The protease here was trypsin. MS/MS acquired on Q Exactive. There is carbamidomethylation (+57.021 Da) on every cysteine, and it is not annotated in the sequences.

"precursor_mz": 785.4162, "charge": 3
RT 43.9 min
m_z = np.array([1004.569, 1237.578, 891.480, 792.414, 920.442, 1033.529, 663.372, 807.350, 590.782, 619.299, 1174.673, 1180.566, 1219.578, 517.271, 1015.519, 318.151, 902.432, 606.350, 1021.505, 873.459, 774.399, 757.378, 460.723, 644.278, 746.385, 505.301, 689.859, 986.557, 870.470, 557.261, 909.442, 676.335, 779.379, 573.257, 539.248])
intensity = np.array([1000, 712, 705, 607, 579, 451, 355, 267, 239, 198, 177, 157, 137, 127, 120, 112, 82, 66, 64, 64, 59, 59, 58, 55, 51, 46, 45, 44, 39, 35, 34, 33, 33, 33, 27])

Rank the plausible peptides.
YPSTGTEAILM[+15.9949]GILVEGTSTVAK (98%)

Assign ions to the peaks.
* 318.15 = internal LM[+15.9949]G
* 505.30 = y_5
* 573.26 = internal PSTGTE
* 606.35 = y_6
* 663.37 = y_7
* 774.40 = y_8-H2O
* 792.41 = y_8
* 807.35 = b_8
* 891.48 = y_9
* 902.43 = b_9-H2O
* 920.44 = b_9
* 986.56 = y_10-H2O
* 1004.57 = y_10
* 1015.52 = b_10-H2O
* 1033.53 = b_10
* 1174.67 = y_12
* 1180.57 = b_11
* 1219.58 = b_12-H2O
* 1237.58 = b_12

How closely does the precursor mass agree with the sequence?
The calculated m/z is 785.4102, so the error is +7.7 ppm.

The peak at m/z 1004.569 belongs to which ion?
The peak at m/z 1004.569 is the ion y_10, which here means the last 10 residues (LVEGTSTVAK), charge 1+.

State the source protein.
ATP-dependent Clp protease ATP-binding subunit CLPT1, chloroplastic (CLPT1, Q93WL3), residues 106 to 128 (other genes whose proteins hold it: 2).